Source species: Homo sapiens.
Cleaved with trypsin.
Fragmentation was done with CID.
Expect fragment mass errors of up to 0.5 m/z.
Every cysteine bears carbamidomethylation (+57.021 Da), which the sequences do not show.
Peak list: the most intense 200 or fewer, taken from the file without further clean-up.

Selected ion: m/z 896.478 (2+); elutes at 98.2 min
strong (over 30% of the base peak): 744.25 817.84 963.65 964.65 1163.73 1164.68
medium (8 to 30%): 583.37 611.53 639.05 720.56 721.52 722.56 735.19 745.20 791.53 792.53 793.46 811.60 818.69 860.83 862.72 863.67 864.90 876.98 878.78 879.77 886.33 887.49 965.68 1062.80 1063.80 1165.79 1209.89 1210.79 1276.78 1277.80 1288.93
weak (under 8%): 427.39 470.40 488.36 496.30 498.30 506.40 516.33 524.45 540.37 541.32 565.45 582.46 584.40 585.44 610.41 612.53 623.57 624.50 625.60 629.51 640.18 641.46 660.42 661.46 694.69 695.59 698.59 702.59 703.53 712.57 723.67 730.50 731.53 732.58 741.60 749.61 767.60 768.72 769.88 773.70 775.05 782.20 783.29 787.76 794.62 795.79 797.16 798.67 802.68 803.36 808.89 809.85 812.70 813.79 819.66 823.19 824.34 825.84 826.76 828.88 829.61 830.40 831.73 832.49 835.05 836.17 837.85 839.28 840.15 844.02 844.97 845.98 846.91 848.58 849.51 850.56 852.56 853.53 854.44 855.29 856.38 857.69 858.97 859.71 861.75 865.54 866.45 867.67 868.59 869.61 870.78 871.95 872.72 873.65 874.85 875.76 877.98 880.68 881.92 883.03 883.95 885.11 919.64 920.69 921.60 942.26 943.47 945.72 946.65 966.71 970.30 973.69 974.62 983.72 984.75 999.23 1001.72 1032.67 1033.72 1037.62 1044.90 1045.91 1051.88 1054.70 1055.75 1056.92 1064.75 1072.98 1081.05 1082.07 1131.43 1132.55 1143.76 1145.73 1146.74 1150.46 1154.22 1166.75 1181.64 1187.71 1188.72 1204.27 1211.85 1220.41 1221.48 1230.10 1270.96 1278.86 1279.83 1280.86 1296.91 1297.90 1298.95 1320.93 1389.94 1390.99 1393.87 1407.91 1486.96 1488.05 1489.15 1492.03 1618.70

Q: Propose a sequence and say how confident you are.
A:
1. ASFPIITVTAAHSGTYR (0.99)

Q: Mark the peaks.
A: y14(2+) = 744.25 | y11 = 1163.73 | y9 = 963.65 | y11 13C = 1164.68 | y9 13C = 964.65 | y15(2+) = 817.84 | y7 = 791.53 | y6 = 720.56 | y8 = 862.72 | y10 = 1062.80 | y5 = 583.37 | y7 13C = 792.53 | y12 = 1276.78 | y14-H2O(2+) = 735.19 | y10 13C = 1063.80 | y12 13C = 1277.80 | y8 13C = 863.67 | b8-H2O = 811.60 | y6 13C = 721.52 | b6-H2O = 611.53 | y12(2+) = 639.05 | b12 = 1209.89 | y4 = 496.30 | b6 = 629.51 | b11-H2O = 1054.70 | b8 = 829.61 | b13 = 1296.91 | y5 13C = 584.40 | b10-H2O = 983.72 | y11-NH3 = 1146.74 | y11-H2O = 1145.73 | y14 = 1486.96 | b8-H2O 13C = 812.70 | b7-H2O = 712.57 | b6-H2O 13C = 612.53 | b7 = 730.50 | b13 13C = 1297.90 | b5 = 516.33 | y13 = 1389.94 | b10-H2O 13C = 984.75 | b11-H2O 13C = 1055.75 | b10 = 1001.72 | y13 13C = 1390.99 | y5-H2O = 565.45

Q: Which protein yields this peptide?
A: Platelet glycoprotein VI (GP6, Q9HCN6), residues 163 to 179.

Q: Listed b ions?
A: b5, b6, b7, b8, b10, b12 and b13.